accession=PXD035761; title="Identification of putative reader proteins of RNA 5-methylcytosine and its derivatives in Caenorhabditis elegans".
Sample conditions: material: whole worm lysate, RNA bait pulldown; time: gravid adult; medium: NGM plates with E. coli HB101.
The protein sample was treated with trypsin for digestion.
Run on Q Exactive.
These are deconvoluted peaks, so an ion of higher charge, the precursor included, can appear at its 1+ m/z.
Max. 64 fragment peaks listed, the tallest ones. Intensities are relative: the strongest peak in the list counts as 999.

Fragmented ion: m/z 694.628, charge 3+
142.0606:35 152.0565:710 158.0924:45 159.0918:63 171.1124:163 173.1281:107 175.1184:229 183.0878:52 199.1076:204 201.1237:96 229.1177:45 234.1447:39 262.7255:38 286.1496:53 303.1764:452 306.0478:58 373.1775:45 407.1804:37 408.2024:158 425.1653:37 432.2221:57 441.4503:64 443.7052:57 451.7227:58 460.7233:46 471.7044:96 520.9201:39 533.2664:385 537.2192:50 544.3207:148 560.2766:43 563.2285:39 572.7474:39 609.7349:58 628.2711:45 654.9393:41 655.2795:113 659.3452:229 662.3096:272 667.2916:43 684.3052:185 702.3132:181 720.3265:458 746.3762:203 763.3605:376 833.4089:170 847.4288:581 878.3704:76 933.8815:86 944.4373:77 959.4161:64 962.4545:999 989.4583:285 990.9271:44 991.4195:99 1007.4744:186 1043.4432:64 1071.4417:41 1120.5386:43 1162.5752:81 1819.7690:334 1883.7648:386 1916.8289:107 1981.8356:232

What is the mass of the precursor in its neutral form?
2080.862 Da, from (m/z − 1.00728) × 3.

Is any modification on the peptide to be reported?
Yep: oxidation on M10.

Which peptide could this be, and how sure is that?
- TPEDREWEEM(ox)TETEQR, 99%

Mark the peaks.
m/z 175.1184: y1 +R
m/z 303.1764: y2 +Q
m/z 432.2221: y3 +E
m/z 533.2664: y4 +T
m/z 662.3096: y5 +E
m/z 763.3605: y6 +T
m/z 1883.7648: y14
m/z 990.9271: y15^2+ +P
m/z 199.1076: b2 +TP
m/z 1043.4432: b8
m/z 158.0924: y1-NH3
m/z 286.1496: y2-NH3
m/z 373.1775: y6-H2O^2+
m/z 1819.7690: y14-CH4SO
m/z 933.8815: y14-NH3^2+
m/z 1916.8289: y15-CH4SO
m/z 425.1653: b4-H2O
m/z 171.1124: a2
m/z 159.0918: imm W

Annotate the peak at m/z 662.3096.
That peak, m/z 662.3096, is y5: the last 5 residues (ETEQR), charge 1+.

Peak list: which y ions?
y1, y2, y3, y4, y5, y6, y14 and y15.